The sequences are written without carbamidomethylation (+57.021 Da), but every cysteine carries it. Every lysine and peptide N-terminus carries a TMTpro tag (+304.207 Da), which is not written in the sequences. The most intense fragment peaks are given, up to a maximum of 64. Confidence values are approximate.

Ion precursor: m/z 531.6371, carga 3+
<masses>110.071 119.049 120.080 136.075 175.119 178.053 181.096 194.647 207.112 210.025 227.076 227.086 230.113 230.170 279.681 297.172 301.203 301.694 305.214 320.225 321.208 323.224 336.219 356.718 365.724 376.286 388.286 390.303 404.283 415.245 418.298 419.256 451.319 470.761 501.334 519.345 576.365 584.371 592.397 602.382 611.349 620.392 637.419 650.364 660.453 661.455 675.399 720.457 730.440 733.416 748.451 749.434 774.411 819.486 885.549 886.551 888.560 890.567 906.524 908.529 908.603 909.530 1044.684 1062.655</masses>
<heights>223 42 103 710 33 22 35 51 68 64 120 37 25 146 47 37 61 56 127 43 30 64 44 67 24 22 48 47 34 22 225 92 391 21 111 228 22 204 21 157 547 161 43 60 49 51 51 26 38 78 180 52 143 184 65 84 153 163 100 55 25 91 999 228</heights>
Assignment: LTTQAYCK
ID confidence: very high, 99%
PTMs: only the fixed ones
Molecular formula: C58[13C]14H119N13[15N]4O20S
Precursor mass error: +0.4 ppm
Cleavages seen: 7 of 7
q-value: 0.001
Organism: Rattus norvegicus
Measured neutral mass: 1591.889 Da
Peak assignments: Y immonium at 136.075 | int TQ at 230.113 | cleaved tag at 305.214 | a1 at 390.303 | b1 at 418.298 | y1 at 451.319 | b2-H2O at 501.334 | b2 at 519.345 | a3 at 592.397 | b3-H2O at 602.382 | y2 at 611.349 | b3 at 620.392 | a4 at 720.457 | b4-H2O at 730.440 | b4 at 748.451 | y3 at 774.411 | b5 at 819.486

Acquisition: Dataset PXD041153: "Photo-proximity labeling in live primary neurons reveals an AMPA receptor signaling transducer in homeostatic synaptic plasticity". Sample from Rattus norvegicus. Photo-proximity labeling with antibody-conjugated flavin photocatalysts was used in live primary rat neurons to biotinylate and recover proteins near the GluA1 subunit of AMPA receptors. Enriched proteins were quantified by TMT multiplexed proteomics to find interactors, leading to a calcium sensor involved in homeostatic plasticity. Conditions of this sample: material: primary neurons. Enzyme: trypsin. The peptides were measured on Orbitrap Exploris 480. Charge deconvolution was applied to those fragments whose charge was readable.